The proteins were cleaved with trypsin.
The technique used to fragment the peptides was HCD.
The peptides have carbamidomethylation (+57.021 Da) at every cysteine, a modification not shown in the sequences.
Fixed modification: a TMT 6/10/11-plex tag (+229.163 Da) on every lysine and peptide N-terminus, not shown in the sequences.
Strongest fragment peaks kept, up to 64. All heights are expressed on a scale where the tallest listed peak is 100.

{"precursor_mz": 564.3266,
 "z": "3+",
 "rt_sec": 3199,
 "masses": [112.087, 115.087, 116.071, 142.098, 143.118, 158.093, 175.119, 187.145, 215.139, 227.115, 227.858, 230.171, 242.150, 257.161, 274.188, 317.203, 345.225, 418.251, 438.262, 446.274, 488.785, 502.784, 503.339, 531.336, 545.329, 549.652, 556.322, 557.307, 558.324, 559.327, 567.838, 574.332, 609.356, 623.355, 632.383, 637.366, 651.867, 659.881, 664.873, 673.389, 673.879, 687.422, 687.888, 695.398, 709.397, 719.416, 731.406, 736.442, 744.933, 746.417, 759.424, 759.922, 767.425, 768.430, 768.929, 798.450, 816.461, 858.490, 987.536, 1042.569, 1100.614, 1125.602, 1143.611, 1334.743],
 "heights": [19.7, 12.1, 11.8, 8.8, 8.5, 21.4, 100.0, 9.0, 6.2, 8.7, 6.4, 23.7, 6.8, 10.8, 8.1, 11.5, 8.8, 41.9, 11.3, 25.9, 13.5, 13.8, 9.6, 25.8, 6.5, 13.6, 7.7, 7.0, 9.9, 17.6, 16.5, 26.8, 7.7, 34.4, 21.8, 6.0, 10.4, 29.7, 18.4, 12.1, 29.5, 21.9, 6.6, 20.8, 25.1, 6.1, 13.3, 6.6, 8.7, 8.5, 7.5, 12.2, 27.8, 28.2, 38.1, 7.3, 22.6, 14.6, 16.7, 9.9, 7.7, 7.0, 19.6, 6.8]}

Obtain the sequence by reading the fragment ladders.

Precursor: m/z 564.3266; charge: 3+; neutral mass: 1689.958 Da.

With water plus a proton (19.018) as the starting point, the y ladder from the C-terminus reads:
y1 175.119: +156.101 = R
y2 274.188: +99.069 = V
y3 345.225: +71.037 = A
y4 446.274: +101.049 = T
y5 574.332: +128.058 = Q
y6 687.422: +113.090 = L/I
y7 816.461: +129.039 = E
Taking the last y ion from MH+ leaves 874.50 = a gap, left open

b series, read from the N-terminus, beginning at a proton (1.007):
b1 317.203: +316.196 = S with the terminal +229.16
b2 418.251: +101.048 = T
b3 531.336: +113.085 = L/I
b4 632.383: +101.047 = T
b5 719.416: +87.033 = S

Joining the ladders at b 719.416 and y 816.461: 156.10 = R

Match = STITSREIQTAVR, mass (calc.) = 1689.958 Da. The steps do not tell L from I, so the letters chosen there are not shown by the ladders.

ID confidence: 99%
Assigned peaks: {"112.087": "immonium R-NH3", "158.093": "y1-NH3", "175.119": "y1", "187.145": "internal-TI-CO", "215.139": "internal-TI", "230.171": "tag ion", "242.150": "internal-IQ", "257.161": "y2-NH3", "274.188": "y2", "317.203": "b1", "345.225": "y3", "418.251": "b2", "438.262": "b6++", "446.274": "y4", "502.784": "b7++", "503.339": "a3", "531.336": "b3", "556.322": "y5-H2O", "557.307": "y5-NH3", "558.324": "precursor-H2O+++", "559.327": "b8++", "574.332": "y5", "623.355": "b9++", "632.383": "b4", "637.366": "y11++", "664.873": "b10-H2O++", "673.879": "b10++", "687.422": "y6", "687.888": "y12++", "709.397": "b11++", "719.416": "b5", "798.450": "y7-H2O", "816.461": "y7", "858.490": "b6-NH3", "987.536": "b7-NH3", "1042.569": "y9-NH3", "1100.614": "b8-NH3", "1143.611": "y10-NH3"}